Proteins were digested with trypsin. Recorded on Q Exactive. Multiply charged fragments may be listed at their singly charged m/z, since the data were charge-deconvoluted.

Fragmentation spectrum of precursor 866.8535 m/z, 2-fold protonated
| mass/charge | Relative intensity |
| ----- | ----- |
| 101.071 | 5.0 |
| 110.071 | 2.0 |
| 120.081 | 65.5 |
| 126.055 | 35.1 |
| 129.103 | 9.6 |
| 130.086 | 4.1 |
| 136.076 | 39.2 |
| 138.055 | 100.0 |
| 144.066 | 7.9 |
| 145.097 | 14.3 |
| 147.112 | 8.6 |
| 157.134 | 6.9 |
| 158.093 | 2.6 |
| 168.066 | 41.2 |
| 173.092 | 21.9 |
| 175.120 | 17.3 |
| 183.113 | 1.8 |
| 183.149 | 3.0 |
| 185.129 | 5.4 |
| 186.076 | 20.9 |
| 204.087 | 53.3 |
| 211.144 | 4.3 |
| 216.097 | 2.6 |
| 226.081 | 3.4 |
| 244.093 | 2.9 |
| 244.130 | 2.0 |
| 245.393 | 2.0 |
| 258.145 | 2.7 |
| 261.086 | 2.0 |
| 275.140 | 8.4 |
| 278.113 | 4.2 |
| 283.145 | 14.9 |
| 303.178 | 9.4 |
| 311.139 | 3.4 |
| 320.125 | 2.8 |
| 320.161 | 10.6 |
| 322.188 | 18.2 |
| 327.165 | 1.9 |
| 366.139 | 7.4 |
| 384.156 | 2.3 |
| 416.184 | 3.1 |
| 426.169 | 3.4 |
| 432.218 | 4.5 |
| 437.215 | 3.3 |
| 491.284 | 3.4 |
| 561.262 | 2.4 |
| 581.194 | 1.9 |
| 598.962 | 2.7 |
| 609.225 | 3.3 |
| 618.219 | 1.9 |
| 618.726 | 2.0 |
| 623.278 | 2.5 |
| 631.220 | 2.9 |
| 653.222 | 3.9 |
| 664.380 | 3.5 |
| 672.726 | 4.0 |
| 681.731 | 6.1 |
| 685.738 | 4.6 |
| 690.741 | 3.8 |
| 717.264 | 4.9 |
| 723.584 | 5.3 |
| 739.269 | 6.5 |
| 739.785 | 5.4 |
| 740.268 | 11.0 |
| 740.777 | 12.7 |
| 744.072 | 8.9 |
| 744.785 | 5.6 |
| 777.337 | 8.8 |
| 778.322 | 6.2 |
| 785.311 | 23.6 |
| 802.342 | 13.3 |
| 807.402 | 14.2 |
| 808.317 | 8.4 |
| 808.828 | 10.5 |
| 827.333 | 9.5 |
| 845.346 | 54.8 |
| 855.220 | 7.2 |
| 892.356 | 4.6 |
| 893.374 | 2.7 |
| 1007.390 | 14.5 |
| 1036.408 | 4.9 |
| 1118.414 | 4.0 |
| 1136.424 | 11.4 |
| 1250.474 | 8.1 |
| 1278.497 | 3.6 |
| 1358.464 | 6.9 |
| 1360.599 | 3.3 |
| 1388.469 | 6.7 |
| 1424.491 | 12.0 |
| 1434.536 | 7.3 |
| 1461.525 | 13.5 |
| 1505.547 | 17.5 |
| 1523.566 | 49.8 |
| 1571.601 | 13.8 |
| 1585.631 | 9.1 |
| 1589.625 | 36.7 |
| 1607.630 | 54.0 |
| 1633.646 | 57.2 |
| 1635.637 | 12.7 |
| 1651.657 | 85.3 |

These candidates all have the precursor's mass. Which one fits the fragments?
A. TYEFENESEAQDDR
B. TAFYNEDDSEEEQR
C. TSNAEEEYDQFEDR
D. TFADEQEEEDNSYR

Which one? B, TAFYNEDDSEEEQR.

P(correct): 99%
Fragment assignments: 120.081: Imm-F, 136.076: Imm-Y, 173.092: b2, 175.120: y1, 1007.390: y8, 145.097: a2, 1136.424: y9, 320.161: b3, 303.178: y2, 777.337: y6, 1250.474: y10, 101.071: Imm-Q, 892.356: y7, 432.218: y3, 1118.414: y9-H2O, 158.093: y1-NH3, 561.262: y4